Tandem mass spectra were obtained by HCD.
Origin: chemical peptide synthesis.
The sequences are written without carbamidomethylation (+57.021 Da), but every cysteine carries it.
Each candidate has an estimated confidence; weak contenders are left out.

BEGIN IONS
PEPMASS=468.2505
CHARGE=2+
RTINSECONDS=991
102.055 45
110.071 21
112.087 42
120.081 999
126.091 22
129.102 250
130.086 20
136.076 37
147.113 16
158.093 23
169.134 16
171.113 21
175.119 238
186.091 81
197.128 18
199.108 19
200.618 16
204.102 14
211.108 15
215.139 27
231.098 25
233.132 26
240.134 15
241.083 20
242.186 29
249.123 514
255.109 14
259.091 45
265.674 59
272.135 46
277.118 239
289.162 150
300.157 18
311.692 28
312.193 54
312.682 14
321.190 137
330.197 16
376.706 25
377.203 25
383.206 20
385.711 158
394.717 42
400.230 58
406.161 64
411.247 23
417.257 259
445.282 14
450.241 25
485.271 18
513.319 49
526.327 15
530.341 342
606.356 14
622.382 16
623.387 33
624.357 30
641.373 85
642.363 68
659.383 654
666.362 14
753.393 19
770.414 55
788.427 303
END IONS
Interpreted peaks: 175.119 y(1) +R, 289.162 y(2) +N, 417.257 y(3) +K, 530.341 y(4) +L, 265.674 y(4)++, 659.383 y(5) +E, 330.197 y(5)++, 788.427 y(6) +E, 394.717 y(6)++, 277.118 b(2) +FE, 406.161 b(3) +E, 158.093 y(1)-NH3, 272.135 y(2)-NH3, 400.230 y(3)-NH3, 513.319 y(4)-NH3, 641.373 y(5)-H2O, 642.363 y(5)-NH3, 321.190 y(5)-H2O++, 770.414 y(6)-H2O, 385.711 y(6)-H2O++, 249.123 a(2), 231.098 internal-EE-CO, 241.083 internal-EE-H2O, 242.186 internal-LK, 259.091 internal-EE, 485.271 internal-ELKN, 102.055 imm(E), 112.087 imm(R-NH3), 120.081 imm(F)
First choice: FEELKNR
ID confidence: confident
Modified residues: none; Chemical formula: C41H66N12O13; Calculated mass: 934.4872 Da; Matched intensity: 82%; Bonds covered: 6 of 6; Measured neutral mass: 934.486 Da